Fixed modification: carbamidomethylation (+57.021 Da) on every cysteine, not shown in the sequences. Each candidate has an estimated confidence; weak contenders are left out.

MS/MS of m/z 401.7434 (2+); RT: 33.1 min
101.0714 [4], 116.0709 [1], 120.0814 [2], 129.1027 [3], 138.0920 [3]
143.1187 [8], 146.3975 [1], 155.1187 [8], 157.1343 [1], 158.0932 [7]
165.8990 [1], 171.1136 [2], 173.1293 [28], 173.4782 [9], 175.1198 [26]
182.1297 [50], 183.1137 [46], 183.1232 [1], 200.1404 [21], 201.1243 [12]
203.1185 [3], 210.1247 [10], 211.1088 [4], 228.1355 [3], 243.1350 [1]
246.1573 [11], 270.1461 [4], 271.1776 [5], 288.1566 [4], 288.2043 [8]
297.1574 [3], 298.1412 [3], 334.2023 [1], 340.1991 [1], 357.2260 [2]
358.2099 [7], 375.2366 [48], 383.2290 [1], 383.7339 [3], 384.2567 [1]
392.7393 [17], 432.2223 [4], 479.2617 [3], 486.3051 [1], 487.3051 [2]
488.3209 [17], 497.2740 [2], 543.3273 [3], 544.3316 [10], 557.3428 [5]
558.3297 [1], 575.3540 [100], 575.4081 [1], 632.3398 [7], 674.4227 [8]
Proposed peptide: QVSLSLR (confidence 99%)
PTMs: none; Precursor error: +1.7 ppm; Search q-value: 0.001; Neutral mass: 801.472 Da
Peak assignments:
101.0714 [4] = a1, 116.0709 [1] = ?, 120.0814 [2] = ?, 129.1027 [3] = ?, 138.0920 [3] = ?
143.1187 [8] = ?, 146.3975 [1] = ?, 155.1187 [8] = ?, 157.1343 [1] = ?, 158.0932 [7] = y1-NH3
165.8990 [1] = ?, 171.1136 [2] = ?, 173.1293 [28] = int(SL-CO), 173.4782 [9] = ?, 175.1198 [26] = y1
182.1297 [50] = ?, 183.1137 [46] = int(SL-H2O), 183.1232 [1] = ?, 200.1404 [21] = a2, 201.1243 [12] = int(SL)
203.1185 [3] = ?, 210.1247 [10] = b2-H2O, 211.1088 [4] = b2-NH3, 228.1355 [3] = b2, 243.1350 [1] = ?
246.1573 [11] = ?, 270.1461 [4] = int(SLS-H2O), 271.1776 [5] = y2-NH3, 288.1566 [4] = int(SLS), 288.2043 [8] = y2
297.1574 [3] = b3-H2O, 298.1412 [3] = b3-NH3, 334.2023 [1] = ?, 340.1991 [1] = ?, 357.2260 [2] = y3-H2O
358.2099 [7] = y3-NH3, 375.2366 [48] = y3, 383.2290 [1] = ?, 383.7339 [3] = ?, 384.2567 [1] = ?
392.7393 [17] = precursor-H2O++, 432.2223 [4] = ?, 479.2617 [3] = ?, 486.3051 [1] = ?, 487.3051 [2] = ?
488.3209 [17] = y4, 497.2740 [2] = b5-H2O, 543.3273 [3] = ?, 544.3316 [10] = ?, 557.3428 [5] = y5-H2O
558.3297 [1] = y5-NH3, 575.3540 [100] = y5, 575.4081 [1] = ?, 632.3398 [7] = ?, 674.4227 [8] = y6

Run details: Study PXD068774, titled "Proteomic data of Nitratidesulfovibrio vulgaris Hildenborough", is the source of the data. The sample originates from Nitratidesulfovibrio vulgaris str. Hildenborough. Cell pellets freeze-thaw lysed, deoxycholate, DTT/IAA, in-solution trypsin digestion, BSA spike, C18 ziptip desalting; nanoLC C18 120-min gradient, Orbitrap Fusion positive mode, CID MS2 in ion trap, label-free. Conditions of this sample: strain: Hildenborough DSM 644; material: whole cell pellet; treatment: no sulfamethoxazole; dose: 0 µM; medium: hydrogen, acetate, sulfate; time: day 31, late stationary phase; extract: tryptic digest of crude extract. Cleavage enzyme: trypsin. Peptides were fragmented with HCD and the spectra were recorded on Orbitrap Fusion.